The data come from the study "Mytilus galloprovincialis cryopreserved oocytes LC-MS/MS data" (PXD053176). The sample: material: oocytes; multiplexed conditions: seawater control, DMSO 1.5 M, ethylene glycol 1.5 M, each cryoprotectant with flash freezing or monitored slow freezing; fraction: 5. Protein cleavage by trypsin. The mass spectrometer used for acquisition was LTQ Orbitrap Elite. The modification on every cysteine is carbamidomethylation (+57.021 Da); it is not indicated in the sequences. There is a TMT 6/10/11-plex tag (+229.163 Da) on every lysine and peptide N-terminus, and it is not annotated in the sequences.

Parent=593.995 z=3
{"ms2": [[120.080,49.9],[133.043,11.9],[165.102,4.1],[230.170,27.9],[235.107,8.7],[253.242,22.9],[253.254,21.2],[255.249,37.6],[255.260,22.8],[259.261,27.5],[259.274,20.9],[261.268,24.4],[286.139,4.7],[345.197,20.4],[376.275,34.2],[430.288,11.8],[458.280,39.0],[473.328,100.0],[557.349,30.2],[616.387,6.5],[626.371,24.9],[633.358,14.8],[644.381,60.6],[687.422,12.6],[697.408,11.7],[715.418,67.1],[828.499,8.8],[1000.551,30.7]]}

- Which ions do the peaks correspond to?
  120.080	imm. F
133.043	imm. C(cam)
230.170	intact tag
286.139	int. IGD
345.197	b1
376.275	y1
430.288	a2
458.280	b2
473.328	y2
557.349	b3
616.387	a4
626.371	b4-H2O
633.358	y3
644.381	b4
687.422	a5
697.408	b5-H2O
715.418	b5
828.499	b6
1000.551	b8

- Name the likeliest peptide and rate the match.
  {"DLVSAIGDFCPK": "99%"}

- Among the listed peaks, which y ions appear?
  y1, y2 and y3.

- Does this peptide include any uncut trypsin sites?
  Zero missed sites.

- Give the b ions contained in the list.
  b1, b2, b3, b4, b5, b6 and b8.